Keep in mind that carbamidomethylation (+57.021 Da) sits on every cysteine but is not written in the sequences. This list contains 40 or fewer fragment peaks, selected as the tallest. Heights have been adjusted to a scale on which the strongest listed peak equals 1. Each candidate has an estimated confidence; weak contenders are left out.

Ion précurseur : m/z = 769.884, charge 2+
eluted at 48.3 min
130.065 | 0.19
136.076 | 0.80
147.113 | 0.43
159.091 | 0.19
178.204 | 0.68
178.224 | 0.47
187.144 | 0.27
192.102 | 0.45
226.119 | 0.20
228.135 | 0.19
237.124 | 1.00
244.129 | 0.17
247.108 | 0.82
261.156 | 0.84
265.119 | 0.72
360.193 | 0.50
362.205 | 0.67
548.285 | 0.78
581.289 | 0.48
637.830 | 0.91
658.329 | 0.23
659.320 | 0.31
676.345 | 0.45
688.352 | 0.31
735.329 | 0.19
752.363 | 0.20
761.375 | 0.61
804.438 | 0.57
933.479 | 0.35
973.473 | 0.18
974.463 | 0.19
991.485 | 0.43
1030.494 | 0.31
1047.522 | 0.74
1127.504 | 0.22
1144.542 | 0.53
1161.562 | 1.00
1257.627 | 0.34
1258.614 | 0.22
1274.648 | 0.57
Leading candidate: YTLNNEKQWTNK [0.99]
Formula: C68H103N19O22
Calculated monoisotopic mass: 1537.7525 Da
Bond coverage: 11 of 11
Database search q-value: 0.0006
Cleavage: one end was not made by the enzyme
Peak labels:
130.065 | 0.19 none
136.076 | 0.80 immonium Y
147.113 | 0.43 y1
159.091 | 0.19 immonium W
178.204 | 0.68 none
178.224 | 0.47 none
187.144 | 0.27 none
192.102 | 0.45 none
226.119 | 0.20 none
228.135 | 0.19 internal LN
237.124 | 1.00 a2
244.129 | 0.17 y2-NH3
247.108 | 0.82 b2-H2O
261.156 | 0.84 y2
265.119 | 0.72 b2
360.193 | 0.50 b3-H2O
362.205 | 0.67 y3
548.285 | 0.78 y4
581.289 | 0.48 y9++
637.830 | 0.91 y10++
658.329 | 0.23 y5-H2O
659.320 | 0.31 y5-NH3
676.345 | 0.45 y5
688.352 | 0.31 y11++
735.329 | 0.19 b6
752.363 | 0.20 none
761.375 | 0.61 prec-NH3++
804.438 | 0.57 y6
933.479 | 0.35 y7
973.473 | 0.18 b8-H2O
974.463 | 0.19 b8-NH3
991.485 | 0.43 b8
1030.494 | 0.31 y8-NH3
1047.522 | 0.74 y8
1127.504 | 0.22 none
1144.542 | 0.53 y9-NH3
1161.562 | 1.00 y9
1257.627 | 0.34 y10-NH3
1258.614 | 0.22 none
1274.648 | 0.57 y10

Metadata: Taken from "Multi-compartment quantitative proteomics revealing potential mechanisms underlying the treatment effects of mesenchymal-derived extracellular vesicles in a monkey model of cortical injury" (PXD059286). Source organism: Macaca mulatta. Experimental condition: material: depleted plasma; health: cortical injury of primary motor cortex; time: 14 days after injury (before second infusion). Digestion protease: trypsin. Spectra were recorded on Orbitrap Fusion Lumos using HCD fragmentation.